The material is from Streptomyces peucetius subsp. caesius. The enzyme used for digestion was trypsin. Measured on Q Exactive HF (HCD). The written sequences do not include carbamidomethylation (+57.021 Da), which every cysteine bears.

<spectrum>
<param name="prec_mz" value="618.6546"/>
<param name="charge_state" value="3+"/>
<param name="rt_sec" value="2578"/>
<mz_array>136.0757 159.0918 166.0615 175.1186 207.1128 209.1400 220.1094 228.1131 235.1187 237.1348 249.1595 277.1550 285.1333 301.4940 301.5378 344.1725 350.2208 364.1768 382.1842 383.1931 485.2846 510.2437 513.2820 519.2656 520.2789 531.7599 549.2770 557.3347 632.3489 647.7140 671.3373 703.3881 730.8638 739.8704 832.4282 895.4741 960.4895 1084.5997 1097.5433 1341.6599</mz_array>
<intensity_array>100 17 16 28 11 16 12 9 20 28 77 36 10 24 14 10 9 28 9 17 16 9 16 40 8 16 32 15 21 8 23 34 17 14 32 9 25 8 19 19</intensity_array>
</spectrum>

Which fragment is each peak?
- y1 +R, 175.1186
- y4 +SAW, 519.2656
- y5 +I, 632.3489
- y6 +A, 703.3881
- y7 +E, 832.4282
- y8 +Q, 960.4895
- y9 +H, 1097.5433
- y9^2, 549.2770
- y11 +PF, 1341.6599
- y11^2, 671.3373
- y12^2 +H, 739.8704
- b2 +YL, 277.1550
- b4 +VH, 513.2820
- y2-NH3, 344.1725
- y12-H2O^2, 730.8638
- a2, 249.1595
- a4, 485.2846
- internal VH-CO, 209.1400
- internal HP, 235.1187
- internal VH, 237.1348
- internal FH, 285.1333
- internal LVH, 350.2208
- internal HPF, 382.1842
- internal PFHQ, 510.2437
- imm Y, 136.0757
- imm W, 159.0918

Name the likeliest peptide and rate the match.
YLVHPFHQEAISAWR - 99%